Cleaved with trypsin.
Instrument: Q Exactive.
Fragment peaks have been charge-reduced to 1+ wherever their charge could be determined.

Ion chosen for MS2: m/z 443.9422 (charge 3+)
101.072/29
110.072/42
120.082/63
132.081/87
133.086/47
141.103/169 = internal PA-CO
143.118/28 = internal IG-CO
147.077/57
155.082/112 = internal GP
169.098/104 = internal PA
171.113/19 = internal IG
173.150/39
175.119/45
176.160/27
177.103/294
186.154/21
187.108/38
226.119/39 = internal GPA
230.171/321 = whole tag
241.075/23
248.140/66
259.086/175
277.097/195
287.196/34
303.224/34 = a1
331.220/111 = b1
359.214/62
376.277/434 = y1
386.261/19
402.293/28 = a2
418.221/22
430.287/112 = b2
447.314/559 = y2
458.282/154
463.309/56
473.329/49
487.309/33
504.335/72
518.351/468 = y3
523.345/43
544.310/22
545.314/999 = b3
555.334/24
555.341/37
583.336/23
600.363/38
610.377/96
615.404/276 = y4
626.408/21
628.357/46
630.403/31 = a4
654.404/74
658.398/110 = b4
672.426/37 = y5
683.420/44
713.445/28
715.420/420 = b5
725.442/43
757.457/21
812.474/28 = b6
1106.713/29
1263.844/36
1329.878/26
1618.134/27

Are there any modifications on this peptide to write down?
Yes, it bears a TMT 6/10/11-plex tag on the N-terminus and a TMT 6/10/11-plex tag on K9.

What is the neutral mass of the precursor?
1328.805 Da, which is the difference m/z − 1.00728 multiplied by 3.

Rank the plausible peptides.
[+229.1629]-TVDIGPAAK[+229.1629]
Probability: 0.99